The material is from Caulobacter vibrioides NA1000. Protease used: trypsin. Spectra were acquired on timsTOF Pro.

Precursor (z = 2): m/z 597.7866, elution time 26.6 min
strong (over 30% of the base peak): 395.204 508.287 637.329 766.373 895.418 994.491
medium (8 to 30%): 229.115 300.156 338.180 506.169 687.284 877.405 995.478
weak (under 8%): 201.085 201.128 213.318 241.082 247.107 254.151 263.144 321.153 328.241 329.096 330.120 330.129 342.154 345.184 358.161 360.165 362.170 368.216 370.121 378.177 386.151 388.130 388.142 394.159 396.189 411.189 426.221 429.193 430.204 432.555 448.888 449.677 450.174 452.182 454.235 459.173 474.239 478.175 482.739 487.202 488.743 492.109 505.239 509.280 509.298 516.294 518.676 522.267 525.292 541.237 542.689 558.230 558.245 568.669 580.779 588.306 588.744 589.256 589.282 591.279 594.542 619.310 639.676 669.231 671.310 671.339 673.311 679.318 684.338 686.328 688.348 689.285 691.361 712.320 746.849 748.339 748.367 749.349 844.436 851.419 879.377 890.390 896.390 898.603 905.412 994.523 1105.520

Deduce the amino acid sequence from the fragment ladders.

Precursor (2+) at m/z 597.7866: neutral mass 1193.559 Da.

y ladder from the C-terminus, baseline water + proton = 19.018:
y2 338.180: +319.162 = a gap that could be R + Y
y3 395.204: +57.024 = G
y4 508.287: +113.083 = L/I
y5 637.329: +129.042 = E
y6 766.373: +129.044 = E
y7 895.418: +129.045 = E
y8 994.491: +99.073 = V
Subtract the last y ion from the whole peptide (MH+): 200.07 = a gap that could be A + E

b series, read from the N-terminus, starting from a proton (1.007):
b2 201.085: +200.078 = a gap that could be A + E
b3 300.156: +99.071 = V
b4 429.193: +129.037 = E
b5 558.245: +129.052 = E
b6 687.284: +129.039 = E

Combined: [gap 200.078]VEEELG[gap 319.162]. These steps give only the mass of each gap. Any L could be I.

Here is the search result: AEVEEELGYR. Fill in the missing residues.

Gap 200.078 -> AE (200.080)
Gap 319.162 -> YR (319.164)
Whole peptide: calculated 1193.556 Da, measured 1193.559.

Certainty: 0.99
Peak identities:
* 201.09 = b2
* 300.16 = b3
* 321.15 = y2-NH3
* 338.18 = y2
* 358.16 = internal EVE
* 378.18 = y3-NH3
* 395.20 = y3
* 411.19 = b4-H2O
* 429.19 = b4
* 487.20 = internal EVEE
* 488.74 = y8-H2O 2+
* 508.29 = y4
* 558.25 = b5
* 589.28 = precursor-NH3 2+
* 619.31 = y5-H2O
* 637.33 = y5
* 687.28 = b6
* 748.37 = y6-H2O
* 749.35 = y6-NH3
* 766.37 = y6
* 877.41 = y7-H2O
* 895.42 = y7
* 994.49 = y8
* 1105.52 = y9-H2O